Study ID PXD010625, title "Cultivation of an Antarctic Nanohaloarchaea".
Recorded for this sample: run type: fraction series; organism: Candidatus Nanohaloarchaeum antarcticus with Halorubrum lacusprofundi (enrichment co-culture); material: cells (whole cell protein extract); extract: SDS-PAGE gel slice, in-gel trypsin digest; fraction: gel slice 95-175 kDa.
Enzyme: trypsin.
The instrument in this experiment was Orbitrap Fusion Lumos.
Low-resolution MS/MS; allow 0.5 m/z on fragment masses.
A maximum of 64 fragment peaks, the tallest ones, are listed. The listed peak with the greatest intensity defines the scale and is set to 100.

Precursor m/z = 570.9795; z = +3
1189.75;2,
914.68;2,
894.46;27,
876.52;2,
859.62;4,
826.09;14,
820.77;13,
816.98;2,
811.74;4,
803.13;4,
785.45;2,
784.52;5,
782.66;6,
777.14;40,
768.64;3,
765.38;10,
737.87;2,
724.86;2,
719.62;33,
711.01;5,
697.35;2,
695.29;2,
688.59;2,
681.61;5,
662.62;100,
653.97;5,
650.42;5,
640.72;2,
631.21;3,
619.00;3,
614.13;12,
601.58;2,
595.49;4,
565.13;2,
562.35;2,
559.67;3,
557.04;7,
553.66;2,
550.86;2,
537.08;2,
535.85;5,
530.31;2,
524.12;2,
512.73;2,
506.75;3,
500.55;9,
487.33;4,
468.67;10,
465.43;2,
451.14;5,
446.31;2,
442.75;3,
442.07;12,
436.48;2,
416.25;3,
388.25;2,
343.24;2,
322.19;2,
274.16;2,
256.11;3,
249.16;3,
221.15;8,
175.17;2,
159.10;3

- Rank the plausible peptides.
  ASDNPNLVVLAATNRR [99%]

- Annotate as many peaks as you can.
    159.10 b2
  175.17 y1
  256.11 b3-H2O
  274.16 b3
  388.25 b4
  442.07 y12+++ or y8-H2O++
  500.55 y9++
  557.04 y10++
  614.13 y11++
  662.62 y12++
  719.62 y13++
  777.14 y14++
  784.52 y7-NH3
  785.45 y7-NH3 13C
  820.77 y15++